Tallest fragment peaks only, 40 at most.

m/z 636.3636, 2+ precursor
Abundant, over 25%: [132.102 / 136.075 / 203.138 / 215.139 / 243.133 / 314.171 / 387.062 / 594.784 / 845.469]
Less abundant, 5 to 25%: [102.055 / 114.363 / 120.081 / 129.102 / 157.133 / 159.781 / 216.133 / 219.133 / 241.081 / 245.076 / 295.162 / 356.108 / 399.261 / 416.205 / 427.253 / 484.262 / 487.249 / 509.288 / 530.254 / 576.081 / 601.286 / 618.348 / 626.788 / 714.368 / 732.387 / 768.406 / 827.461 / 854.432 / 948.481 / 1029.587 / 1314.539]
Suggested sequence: LEALLNSKEAAL
Assignment confidence: near certain
Modified residues: none; Chemical formula: C56H98N14O19; Intensity explained: 54%; Bond coverage: 7 of 11; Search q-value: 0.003; Source protein: Prelamin-A/C (LMNA, P02545); Precursor neutral mass: 1270.713 Da
Interpreted peaks: {"102.055": "imm(E)", "132.102": "y1", "203.138": "y2", "215.139": "a2", "216.133": "int. SK", "243.133": "b2", "314.171": "b3", "399.261": "a4", "427.253": "b4", "618.348": "y6", "732.387": "y7", "827.461": "y8-18", "845.469": "y8", "1029.587": "y10"}

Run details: Organism: Homo sapiens. Sample details: material: kidney tumour tissue; clinical group: renal cell carcinoma; extract: HLA class I immunopeptides (W6/32 immunoprecipitation); fraction: 4. Note that the peptides were measured with no protease digestion. Acquired on Q Exactive HF.